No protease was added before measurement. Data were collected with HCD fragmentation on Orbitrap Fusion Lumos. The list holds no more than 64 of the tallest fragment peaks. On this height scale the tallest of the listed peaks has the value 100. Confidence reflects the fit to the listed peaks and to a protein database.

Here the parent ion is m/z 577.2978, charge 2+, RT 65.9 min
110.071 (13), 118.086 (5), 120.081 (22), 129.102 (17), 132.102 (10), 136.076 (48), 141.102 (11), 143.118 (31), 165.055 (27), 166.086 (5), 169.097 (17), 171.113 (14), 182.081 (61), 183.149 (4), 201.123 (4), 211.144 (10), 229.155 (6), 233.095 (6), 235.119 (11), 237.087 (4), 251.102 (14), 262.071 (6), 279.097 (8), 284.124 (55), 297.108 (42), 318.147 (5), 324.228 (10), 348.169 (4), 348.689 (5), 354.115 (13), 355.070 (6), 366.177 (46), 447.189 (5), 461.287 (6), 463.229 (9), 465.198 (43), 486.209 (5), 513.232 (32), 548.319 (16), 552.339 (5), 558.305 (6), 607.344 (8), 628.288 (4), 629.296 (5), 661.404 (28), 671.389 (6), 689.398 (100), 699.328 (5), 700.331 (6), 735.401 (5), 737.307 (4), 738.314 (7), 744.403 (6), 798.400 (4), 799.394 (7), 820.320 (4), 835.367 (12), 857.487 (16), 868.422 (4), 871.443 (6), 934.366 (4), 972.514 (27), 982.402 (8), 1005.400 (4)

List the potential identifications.
LDHPIIPADY, 99%

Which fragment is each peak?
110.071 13 Imm-H
118.086 5 unknown
120.081 22 unknown
129.102 17 unknown
132.102 10 unknown
136.076 48 Imm-Y
141.102 11 int(PA-CO)
143.118 31 unknown
165.055 27 unknown
166.086 5 unknown
169.097 17 int(PA)
171.113 14 unknown
182.081 61 y1
183.149 4 int(PI-CO)
201.123 4 a2
211.144 10 int(PI)
229.155 6 unknown
233.095 6 unknown
235.119 11 int(HP)
237.087 4 unknown
251.102 14 unknown
262.071 6 unknown
279.097 8 y2-H2O
284.124 55 int(PAD)
297.108 42 y2
318.147 5 unknown
324.228 10 int(PII)
348.169 4 b3-H2O
348.689 5 unknown
354.115 13 unknown
355.070 6 unknown
366.177 46 b3
447.189 5 y4-H2O
461.287 6 int(HPII)
463.229 9 b4
465.198 43 y4
486.209 5 unknown
513.232 32 unknown
548.319 16 unknown
552.339 5 unknown
558.305 6 b5-H2O
607.344 8 int(PIIPAD)
628.288 4 unknown
629.296 5 unknown
661.404 28 a6
671.389 6 b6-H2O
689.398 100 b6
699.328 5 unknown
700.331 6 unknown
735.401 5 unknown
737.307 4 unknown
738.314 7 unknown
744.403 6 unknown
798.400 4 unknown
799.394 7 unknown
820.320 4 unknown
835.367 12 unknown
857.487 16 b8
868.422 4 unknown
871.443 6 unknown
934.366 4 unknown
972.514 27 b9
982.402 8 unknown
1005.400 4 unknown

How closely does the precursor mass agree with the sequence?
The computed m/z is 577.2980; the error is therefore -0.4 ppm.